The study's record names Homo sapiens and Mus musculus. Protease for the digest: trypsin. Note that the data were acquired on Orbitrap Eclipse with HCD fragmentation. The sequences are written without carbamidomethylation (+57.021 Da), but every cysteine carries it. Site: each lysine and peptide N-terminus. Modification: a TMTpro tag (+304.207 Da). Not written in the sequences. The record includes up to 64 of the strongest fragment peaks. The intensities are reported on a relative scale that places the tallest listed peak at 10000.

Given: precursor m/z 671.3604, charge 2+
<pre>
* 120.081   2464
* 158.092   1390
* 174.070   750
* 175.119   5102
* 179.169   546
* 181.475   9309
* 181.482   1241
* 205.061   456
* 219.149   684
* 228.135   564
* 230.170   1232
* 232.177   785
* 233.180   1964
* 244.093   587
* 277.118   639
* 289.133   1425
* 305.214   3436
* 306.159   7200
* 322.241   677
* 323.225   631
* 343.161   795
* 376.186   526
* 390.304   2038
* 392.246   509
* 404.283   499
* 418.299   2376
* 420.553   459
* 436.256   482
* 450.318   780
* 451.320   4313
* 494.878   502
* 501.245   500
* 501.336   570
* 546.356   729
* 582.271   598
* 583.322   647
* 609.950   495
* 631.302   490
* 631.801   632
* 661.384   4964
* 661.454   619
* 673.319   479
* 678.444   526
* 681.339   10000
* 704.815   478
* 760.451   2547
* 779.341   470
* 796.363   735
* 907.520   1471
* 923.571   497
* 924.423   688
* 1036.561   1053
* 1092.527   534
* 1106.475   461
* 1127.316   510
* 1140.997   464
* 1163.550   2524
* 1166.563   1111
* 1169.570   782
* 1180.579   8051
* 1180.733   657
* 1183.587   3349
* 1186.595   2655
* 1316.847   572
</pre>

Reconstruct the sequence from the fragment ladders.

Precursor m/z 671.3604 at 2+ works out to 1340.706 Da neutral mass.

y series, C-terminal residue first, counted from water plus a proton (19.018):
y1 175.119: +156.101 = R
y2 306.159: +131.040 = M
y4 582.271: +276.112 = possibly E + F (order not shown)
y5 681.339: +99.068 = V
y6 796.363: +115.024 = D
y7 924.423: +128.060 = Q
Between the last y ion and the whole peptide (MH+): 417.29 = L/I with the terminal +304.21

Reading from the N-terminal end, the b series starts at a proton (1.007):
b1 418.299: +417.292 = L/I with the terminal +304.21
b2 546.356: +128.057 = Q
b3 661.384: +115.028 = D
b4 760.451: +99.067 = V
b5 907.520: +147.069 = F
b6 1036.561: +129.041 = E
From the last b ion up to MH+ less water: 287.14 = possibly M + R, or T + W (order not shown)

The matched peptide reads LQDVFEMR and has a calculated mass of 1340.708 Da. The ladders do not distinguish L from I.

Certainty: near certain
Explained peaks: 120.081 (F immonium) | 158.092 (y1-NH3) | 175.119 (y1) | 244.093 (int(QD)) | 277.118 (int(FE)) | 289.133 (y2-NH3) | 305.214 (whole tag) | 306.159 (y2) | 343.161 (int(QDV)) | 376.186 (int(VFE)) | 390.304 (a1) | 418.299 (b1) | 546.356 (b2) | 582.271 (y4) | 661.384 (b3) | 681.339 (y5) | 760.451 (b4) | 779.341 (y6-NH3) | 796.363 (y6) | 907.520 (b5) | 924.423 (y7) | 1036.561 (b6)